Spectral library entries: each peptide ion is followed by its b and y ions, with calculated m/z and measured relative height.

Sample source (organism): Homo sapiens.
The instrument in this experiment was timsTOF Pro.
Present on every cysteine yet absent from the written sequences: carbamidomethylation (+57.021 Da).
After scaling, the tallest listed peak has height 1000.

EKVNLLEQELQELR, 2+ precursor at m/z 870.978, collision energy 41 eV
357.213,667 b3
417.246,1000 y3
584.340,933 b5
658.388,383 y5
697.424,567 b6
787.431,533 y6
915.489,817 y7
1044.532,767 y8
1157.616,433 y9
1270.700,367 y10

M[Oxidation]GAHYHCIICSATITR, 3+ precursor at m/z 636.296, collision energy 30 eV
437.160,828 b7++
461.245,473 y8++
490.298,462 y4
493.702,785 b8++
550.244,290 b9++
561.336,473 y5
576.224,118 b5
648.367,1000 y6
709.294,828 b12++
713.282,129 b6
808.398,538 y7
851.911,269 y14++
873.313,731 b7
921.482,914 y8
986.397,269 b8
1099.481,269 b9

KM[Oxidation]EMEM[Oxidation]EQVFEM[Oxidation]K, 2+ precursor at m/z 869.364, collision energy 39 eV
276.138,695 b2
294.148,748 y2
405.180,495 b3
423.191,579 y3
570.259,1000 y4
665.263,811 b5
812.299,105 b6
1069.400,600 b8
1073.464,263 y8
1168.468,105 b9
1315.537,126 b10
1444.579,358 b11

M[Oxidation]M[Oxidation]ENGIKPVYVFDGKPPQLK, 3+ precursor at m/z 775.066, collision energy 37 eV
295.078,362 b2
384.242,322 y7++
424.121,275 b3
441.756,1000 y8++
467.212,174 b8++
485.308,409 y4
515.290,799 y9++
516.746,335 b9++
538.164,436 b4
564.824,403 y10++
582.361,973 y5
595.185,946 b5
598.278,477 b10++
646.356,698 y11++
647.812,604 b11++
708.269,477 b6
710.456,329 y6
721.346,275 b12++
744.417,503 y13++
767.477,174 y7
778.860,376 b13++
808.464,342 y14++
836.364,174 b7
882.504,443 y8
893.517,396 y16++
919.944,161 b16++
950.538,362 y17++
968.471,490 b17++
1015.060,275 y18++
1029.573,503 y9
1032.485,322 b9
1032.500,470 b18++
1088.577,134 y19++
1089.042,181 b19++
1128.641,295 y10
1195.549,409 b10
1291.704,195 y11
1294.617,262 b11
1487.826,154 y13

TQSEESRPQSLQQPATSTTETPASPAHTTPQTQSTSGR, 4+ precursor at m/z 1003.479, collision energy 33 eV
230.114,269 b2
317.146,398 b3
446.188,287 b4
458.212,234 b8++
565.757,398 b10++
575.231,316 b5
622.299,591 b11++
662.263,129 b6
686.329,251 b12++
686.334,444 y13++
736.358,351 y7
750.358,696 b13++
798.884,363 b14++
818.364,181 b7
834.403,444 b15++
862.422,427 y17++
884.927,889 b16++
912.945,357 y18++
928.443,368 b17++
961.470,287 y9
977.467,310 y19++
978.966,181 b18++
1027.990,468 y20++
1029.490,725 b19++
1043.475,58 b9
1078.514,368 y21++
1094.012,298 b20++
1122.030,462 y22++
1144.536,310 b21++
1163.565,146 y11
1172.554,222 y23++
1208.073,1000 y24++
1243.591,181 b11
1256.599,924 y25++
1320.623,351 b25++
1320.628,170 y26++
1371.650,164 b12
1384.658,228 y27++
1499.708,129 b13